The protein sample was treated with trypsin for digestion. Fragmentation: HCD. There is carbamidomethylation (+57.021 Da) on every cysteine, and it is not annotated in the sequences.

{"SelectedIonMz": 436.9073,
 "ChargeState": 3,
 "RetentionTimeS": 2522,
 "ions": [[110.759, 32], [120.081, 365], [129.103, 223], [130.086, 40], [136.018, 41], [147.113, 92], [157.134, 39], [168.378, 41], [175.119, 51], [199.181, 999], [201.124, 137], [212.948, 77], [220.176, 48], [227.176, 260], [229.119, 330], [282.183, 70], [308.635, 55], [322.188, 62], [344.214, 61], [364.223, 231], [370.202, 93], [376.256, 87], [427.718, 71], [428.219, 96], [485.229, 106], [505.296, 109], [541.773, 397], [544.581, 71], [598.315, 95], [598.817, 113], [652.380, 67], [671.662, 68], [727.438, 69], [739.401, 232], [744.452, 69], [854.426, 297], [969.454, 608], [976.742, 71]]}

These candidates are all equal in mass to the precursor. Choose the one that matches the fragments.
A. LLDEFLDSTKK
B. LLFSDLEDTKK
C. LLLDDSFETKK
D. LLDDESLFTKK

LLLDDSFETKK, option C. Counting the matched b and y ions gives 5 for A, 5 for B, 12 for C and 5 for D.

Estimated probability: 99%
Identified fragments: 199.181 -> a2; 969.454 -> y8; 541.773 -> y9^2; 120.081 -> immonium F; 229.119 -> internal LD; 854.426 -> y7; 227.176 -> b2; 739.401 -> y6; 129.103 -> y1-H2O; 201.124 -> internal LD-CO; 598.817 -> y10^2 M+1; 505.296 -> y4; 485.229 -> y8^2; 598.315 -> y10^2; 370.202 -> y6^2; 147.113 -> y1; 376.256 -> y3; 427.718 -> y7^2; 130.086 -> y1-NH3